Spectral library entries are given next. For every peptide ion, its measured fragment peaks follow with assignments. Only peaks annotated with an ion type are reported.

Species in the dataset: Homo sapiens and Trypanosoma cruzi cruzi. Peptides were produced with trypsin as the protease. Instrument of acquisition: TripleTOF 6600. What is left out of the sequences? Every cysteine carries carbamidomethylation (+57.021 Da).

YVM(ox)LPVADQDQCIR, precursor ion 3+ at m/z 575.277
101.071 : 10 immonium Q
136.075 : 18 immonium Y
175.118 : 37 y1
187.072 : 17 int(AD)
235.144 : 15 a2
244.091 : 19 int(DQ)
288.203 : 13 y2
360.195 : 13 int(VM(ox)L)
383.192 : 15 int(PVAD)
410.176 : 86 b3
448.233 : 42 y3
495.263 : 17 a4
523.258 : 58 b4
559.266 : 24 y4-17
620.311 : 37 b5
674.297 : 12 y5-17
691.321 : 100 y5
719.380 : 38 b6
790.416 : 15 b7
802.353 : 44 y6-17
819.379 : 42 y6
917.381 : 16 y7-17
934.406 : 43 y7
988.420 : 12 y8-17
1005.442 : 39 y8
1201.563 : 10 y10
Estimated probability: 99%

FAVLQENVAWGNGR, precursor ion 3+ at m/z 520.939
120.081 : 64 immonium F
159.094 : 14 immonium W
215.112 : 23 y2-17
219.114 : 15 b2
318.181 : 13 b3
403.204 : 50 y4
431.261 : 10 b4
589.289 : 100 y5
660.323 : 45 y6
802.417 : 16 b7
Estimated probability: 99%

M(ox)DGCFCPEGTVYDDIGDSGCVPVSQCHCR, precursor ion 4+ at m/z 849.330
133.043 : 3 immonium C(cam)
136.076 : 10 immonium Y
201.123 : 3 int(TV)
284.126 : 3 int(PEG)
335.148 : 3 y2
394.123 : 8 int(YDD)
472.212 : 3 y3
480.123 : 6 b4
627.185 : 4 b5
632.235 : 6 y4
723.220 : 3 b6-64
723.808 : 3 y12^2
760.294 : 4 y5
787.221 : 18 b6
847.333 : 12 y6
946.397 : 4 y7
1013.325 : 5 b8
1026.422 : 6 y8-17
1043.452 : 100 y8
1142.517 : 7 y9
1153.372 : 13 b10-18
1171.401 : 4 b10
1252.437 : 6 b11-18
1270.455 : 4 b11
1302.562 : 3 y10
1359.584 : 5 y11
1446.604 : 5 y12
1618.650 : 12 y14
1731.730 : 5 y15
1846.743 : 6 y16
1961.804 : 6 y17
2124.859 : 10 y18
Estimated probability: 99%